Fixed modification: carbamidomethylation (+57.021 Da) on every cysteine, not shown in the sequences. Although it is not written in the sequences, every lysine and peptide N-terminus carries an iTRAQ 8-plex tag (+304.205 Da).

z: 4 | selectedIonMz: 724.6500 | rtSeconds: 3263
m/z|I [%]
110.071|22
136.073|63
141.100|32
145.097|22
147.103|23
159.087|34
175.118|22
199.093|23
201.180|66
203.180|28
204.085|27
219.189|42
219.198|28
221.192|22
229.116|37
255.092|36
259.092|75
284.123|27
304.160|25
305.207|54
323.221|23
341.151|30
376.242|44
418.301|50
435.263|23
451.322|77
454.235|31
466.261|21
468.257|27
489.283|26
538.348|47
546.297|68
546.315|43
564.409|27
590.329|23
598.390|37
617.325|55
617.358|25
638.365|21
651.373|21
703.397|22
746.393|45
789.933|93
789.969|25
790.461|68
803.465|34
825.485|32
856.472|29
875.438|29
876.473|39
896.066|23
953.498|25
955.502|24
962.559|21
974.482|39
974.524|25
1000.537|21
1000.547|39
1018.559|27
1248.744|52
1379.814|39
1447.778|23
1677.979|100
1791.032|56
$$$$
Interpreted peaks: [(1677.979, "b10"), (546.297, "y6"), (1791.032, "b11"), (617.325, "y7"), (1248.744, "b5"), (418.301, "b1"), (746.393, "y8"), (1379.814, "b6"), (974.482, "y10"), (875.438, "y9"), (489.283, "y5"), (175.118, "y1")]
Ranked matches:
* LKPWDMAAGVLMVEEAGGAVSR, 0.99
Modified residues: only the fixed ones
Molecular formula: C114[13C]14H211N33[15N]2O36S2
Backbone bonds with an ion: 12 of 21
Observed mass: 2894.571 Da
Order not shown by the fragments: K2-D5, A7-V10, G18-S21

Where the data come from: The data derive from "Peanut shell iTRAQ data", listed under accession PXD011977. The analysed material came from Arachis hypogaea. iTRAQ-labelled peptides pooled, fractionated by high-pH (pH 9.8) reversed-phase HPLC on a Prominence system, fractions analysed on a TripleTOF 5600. Recorded for this sample: run type: fraction series; material: shell; extract: high-pH reversed-phase peptide fraction; itraq channels: mixed treatment conditions. The digestion used trypsin. Source instrument: TripleTOF 5600.